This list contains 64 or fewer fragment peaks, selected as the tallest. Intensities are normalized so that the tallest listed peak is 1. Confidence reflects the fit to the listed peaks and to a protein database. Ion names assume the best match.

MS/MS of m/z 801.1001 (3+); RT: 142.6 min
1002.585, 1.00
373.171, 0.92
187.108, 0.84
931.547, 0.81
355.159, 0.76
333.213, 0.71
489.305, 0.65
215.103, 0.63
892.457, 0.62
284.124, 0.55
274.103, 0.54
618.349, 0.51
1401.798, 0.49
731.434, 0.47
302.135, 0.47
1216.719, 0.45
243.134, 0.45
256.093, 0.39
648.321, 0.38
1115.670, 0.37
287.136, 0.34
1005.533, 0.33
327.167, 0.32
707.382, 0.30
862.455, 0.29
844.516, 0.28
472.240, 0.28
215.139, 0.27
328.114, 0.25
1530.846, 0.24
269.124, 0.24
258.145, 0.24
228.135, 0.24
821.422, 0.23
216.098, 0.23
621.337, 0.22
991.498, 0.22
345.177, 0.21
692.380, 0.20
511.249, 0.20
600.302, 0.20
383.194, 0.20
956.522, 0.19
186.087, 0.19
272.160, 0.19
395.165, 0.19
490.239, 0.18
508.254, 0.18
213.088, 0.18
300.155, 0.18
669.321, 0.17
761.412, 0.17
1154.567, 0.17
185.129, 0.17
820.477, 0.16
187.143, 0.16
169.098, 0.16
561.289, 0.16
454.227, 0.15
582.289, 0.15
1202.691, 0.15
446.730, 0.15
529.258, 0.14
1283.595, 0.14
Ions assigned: internal-AL = 185.129, internal-GQ = 186.087, a2 = 187.108, internal-TL-CO = 187.143, b2 = 215.103, internal-TL = 215.139, internal-QS = 216.098, internal-VQ = 228.135, internal-LE = 243.134, internal-DSA-H2O = 256.093, internal-SAV = 258.145, internal-QSA-H2O = 269.124, internal-SAL = 272.160, internal-DSA = 274.103, b3-H2O = 284.124, internal-QSA = 287.136, internal-LEG = 300.155, b3 = 302.135, y2 = 333.213, a4 = 345.177, b4-H2O = 355.159, b4 = 373.171, b5-H2O = 454.227, b5 = 472.240, y4 = 489.305, b6-H2O = 582.289, b6 = 600.302, y5 = 618.349, b7-H2O = 669.321, y6 = 731.434, y7 = 844.516, y8 = 931.547, y18-H2O^2+ = 956.522, y9 = 1002.585, y10 = 1115.670, y11 = 1216.719, y13 = 1401.798, y14 = 1530.846
Candidate: VDSAVQSALEGQTLASLLEGVK(cm)K (low) / VDSAVQSALEGQTLASLLEGVKK(cm) (very low)
The site of the modification is ambiguous.

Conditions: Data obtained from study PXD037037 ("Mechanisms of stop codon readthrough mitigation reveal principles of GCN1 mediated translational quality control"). Species listed for the study: Caenorhabditis elegans and Homo sapiens. Protein digestion was performed with trypsin. Acquisition details: instrument Q Exactive HF, fragmentation HCD.